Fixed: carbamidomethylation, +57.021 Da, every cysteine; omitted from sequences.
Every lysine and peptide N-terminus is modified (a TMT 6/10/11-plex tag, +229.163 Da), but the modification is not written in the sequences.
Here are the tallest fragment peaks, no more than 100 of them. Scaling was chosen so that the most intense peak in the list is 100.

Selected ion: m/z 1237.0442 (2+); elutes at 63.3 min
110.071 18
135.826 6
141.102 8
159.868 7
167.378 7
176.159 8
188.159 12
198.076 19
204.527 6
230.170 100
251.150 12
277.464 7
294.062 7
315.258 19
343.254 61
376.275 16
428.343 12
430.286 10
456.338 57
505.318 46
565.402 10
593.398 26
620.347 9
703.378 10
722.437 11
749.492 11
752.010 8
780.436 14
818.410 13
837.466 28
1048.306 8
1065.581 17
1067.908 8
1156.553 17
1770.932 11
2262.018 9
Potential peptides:
1. LLHEDLDES(ph)DDDM(ox)DEK: 99%
Mods: phosphorylation on S9 and oxidation on M13
Formula: C93[13C]8H160N21[15N]2O44PS
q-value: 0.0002
Source protein: Arf-GAP with SH3 domain, ANK repeat and PH domain-containing protein 2 (ASAP2, O43150)
Protein positions: 693-708
Precursor neutral mass: 2472.074 Da
Residues the ladder does not order: L6-D7, E8-M13
Identified fragments: {"110.071": "Imm-H", "230.170": "intact tag", "251.150": "LH internal", "315.258": "a_1", "343.254": "b_1", "376.275": "y_1", "428.343": "a_2", "456.338": "b_2", "505.318": "y_2", "565.402": "a_3", "593.398": "b_3", "620.347": "y_3", "703.378": "y_4-CH4SO", "722.437": "b_4", "818.410": "y_5-CH4SO", "837.466": "b_5", "1065.581": "b_7"}

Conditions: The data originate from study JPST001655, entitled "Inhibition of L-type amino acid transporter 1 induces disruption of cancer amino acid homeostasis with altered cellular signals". In terms of species, the sample is from Homo sapiens. Phosphoproteomics of three human biliary tract cancer cell lines treated briefly with the LAT1 inhibitor JPH203 versus untreated controls. Cells were treated for 15 or 30 minutes to find immediate phosphorylation signaling changes. Experimental condition: material: biliary tract cancer cells; strain: KKU-100; time: 30 min; extract: Fe(III)-IMAC phosphopeptide enrichment. Digest: trypsin. The instrument in this experiment was Q Exactive.